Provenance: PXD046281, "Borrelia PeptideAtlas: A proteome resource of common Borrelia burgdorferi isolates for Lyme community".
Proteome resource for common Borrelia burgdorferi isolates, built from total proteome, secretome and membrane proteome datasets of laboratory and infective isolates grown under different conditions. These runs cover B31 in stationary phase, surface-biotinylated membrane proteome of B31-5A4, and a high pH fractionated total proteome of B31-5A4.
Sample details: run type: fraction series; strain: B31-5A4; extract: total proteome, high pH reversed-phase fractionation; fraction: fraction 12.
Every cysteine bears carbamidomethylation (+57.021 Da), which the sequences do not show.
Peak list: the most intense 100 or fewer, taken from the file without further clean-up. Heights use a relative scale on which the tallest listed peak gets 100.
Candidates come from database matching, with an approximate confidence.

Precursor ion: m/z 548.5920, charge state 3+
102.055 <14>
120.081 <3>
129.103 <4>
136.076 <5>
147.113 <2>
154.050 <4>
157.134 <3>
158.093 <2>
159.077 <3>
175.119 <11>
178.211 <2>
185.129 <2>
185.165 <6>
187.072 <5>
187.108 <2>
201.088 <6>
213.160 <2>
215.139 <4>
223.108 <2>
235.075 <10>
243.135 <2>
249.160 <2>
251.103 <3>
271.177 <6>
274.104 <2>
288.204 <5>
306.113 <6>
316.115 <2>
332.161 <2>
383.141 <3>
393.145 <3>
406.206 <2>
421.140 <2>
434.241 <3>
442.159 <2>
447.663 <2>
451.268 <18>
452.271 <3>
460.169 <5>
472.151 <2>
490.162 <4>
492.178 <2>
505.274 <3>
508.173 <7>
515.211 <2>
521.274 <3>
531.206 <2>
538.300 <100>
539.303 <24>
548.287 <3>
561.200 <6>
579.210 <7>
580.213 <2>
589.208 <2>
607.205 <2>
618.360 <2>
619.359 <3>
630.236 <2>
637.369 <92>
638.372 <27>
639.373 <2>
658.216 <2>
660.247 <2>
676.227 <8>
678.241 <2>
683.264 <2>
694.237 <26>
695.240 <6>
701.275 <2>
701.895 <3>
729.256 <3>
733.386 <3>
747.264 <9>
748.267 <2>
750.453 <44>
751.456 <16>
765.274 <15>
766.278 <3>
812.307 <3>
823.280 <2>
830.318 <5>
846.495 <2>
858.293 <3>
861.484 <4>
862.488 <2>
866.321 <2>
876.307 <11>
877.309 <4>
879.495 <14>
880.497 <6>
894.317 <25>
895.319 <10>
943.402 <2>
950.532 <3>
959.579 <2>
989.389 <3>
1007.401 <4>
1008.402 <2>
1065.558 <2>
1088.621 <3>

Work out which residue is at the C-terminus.
R = arginine.

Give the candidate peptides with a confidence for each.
{"SM[Oxidation]ASDADAELVSYIR": 0.99}

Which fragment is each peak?
102.055: Imm-E | 136.076: Imm-Y | 158.093: y1-17 | 159.077: int. AS | 175.119: y1 | 185.165: int. LV-28 | 187.072: int. DA | 187.108: int. VS | 201.088: int. AE | 213.160: int. LV | 215.139: int. EL-28 | 223.108: int. SY-28 | 235.075: b2 | 243.135: int. EL | 251.103: int. SY | 271.177: y2-17 | 274.104: int. ASD | 288.204: y2 | 306.113: b3 | 316.115: int. DAE | 393.145: b4 | 421.140: int. M[Oxidation]ASD | 434.241: y3-17 | 451.268: y3 | 452.271: y3 iso1 | 490.162: b5-18 | 508.173: b5 | 515.211: b6-64 | 521.274: y4-17 | 538.300: y4 | 539.303: y4 iso1 | 561.200: b6-18 | 579.210: b6 | 580.213: b6 iso1 | 619.359: y5-18 | 630.236: b7-64 | 637.369: y5 | 638.372: y5 iso1 | 639.373: y5 iso2 | 676.227: b7-18 | 694.237: b7 | 695.240: b7 iso1 | 701.275: b8-64 | 747.264: b8-18 | 748.267: b8-18 iso1 | 750.453: y6 | 751.456: y6 iso1 | 765.274: b8 | 766.278: b8 iso1 | 830.318: b9-64 | 861.484: y7-18 | 862.488: y7-18 iso1 | 866.321: a9 | 876.307: b9-18 | 877.309: b9-18 iso1 | 879.495: y7 | 880.497: y7 iso1 | 894.317: b9 | 895.319: b9 iso1 | 943.402: b10-64 | 950.532: y8 | 989.389: b10-18 | 1007.401: b10 | 1008.402: b10 iso1 | 1065.558: y9

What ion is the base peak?
m/z 538.300 is due to y4, that is, the last 4 residues (SYIR), charge 1+.

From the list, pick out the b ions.
b2, b3, b4, b5, b6, b7, b8, b9 and b10.

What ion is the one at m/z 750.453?
Assignment for m/z 750.453: y6, i.e. the last 6 residues (LVSYIR), charge 1+.